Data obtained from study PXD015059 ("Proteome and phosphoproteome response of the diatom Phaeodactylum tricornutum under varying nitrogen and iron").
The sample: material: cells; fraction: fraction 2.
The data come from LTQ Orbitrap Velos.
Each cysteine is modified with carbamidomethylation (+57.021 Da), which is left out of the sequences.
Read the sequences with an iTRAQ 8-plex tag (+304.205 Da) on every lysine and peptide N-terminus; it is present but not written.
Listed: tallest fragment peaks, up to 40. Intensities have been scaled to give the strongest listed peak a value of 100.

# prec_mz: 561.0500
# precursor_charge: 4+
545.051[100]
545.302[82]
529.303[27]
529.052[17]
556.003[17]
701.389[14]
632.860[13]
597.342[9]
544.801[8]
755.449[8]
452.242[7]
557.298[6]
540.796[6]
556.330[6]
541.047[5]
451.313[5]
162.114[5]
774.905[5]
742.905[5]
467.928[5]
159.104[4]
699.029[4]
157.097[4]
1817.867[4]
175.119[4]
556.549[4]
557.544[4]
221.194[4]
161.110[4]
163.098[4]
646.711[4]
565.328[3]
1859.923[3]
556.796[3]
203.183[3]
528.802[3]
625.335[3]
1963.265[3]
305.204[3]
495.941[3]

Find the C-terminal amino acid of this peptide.
Residue: lysine (K).

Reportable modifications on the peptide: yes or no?
Yes, the peptide has oxidation on M1 and oxidation on M4.

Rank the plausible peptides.
M(ox)LQM(ox)HANERTEIK
Est. probability: 0.99

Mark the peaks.
y1 +K: 451.313
y7^2: 597.342
y8^2 +A: 632.860
y9^2 +H: 701.389
y9^3: 467.928
b1 +M(ox): 452.242
b2 +L: 565.328
precursor-CH4SO^4: 545.051
precursor-H2O^4: 556.549
precursor-NH3^4: 556.796
precursor-CH4SO^4 isotope: 545.302

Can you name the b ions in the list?
b1 and b2.

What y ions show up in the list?
y1, y7, y8 and y9.

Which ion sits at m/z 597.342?
m/z 597.342 represents y7^2, namely the last 7 residues (NERTEIK), charge 2+.

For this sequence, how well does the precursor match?
Error -7.0 ppm vs. calculated m/z 561.0539.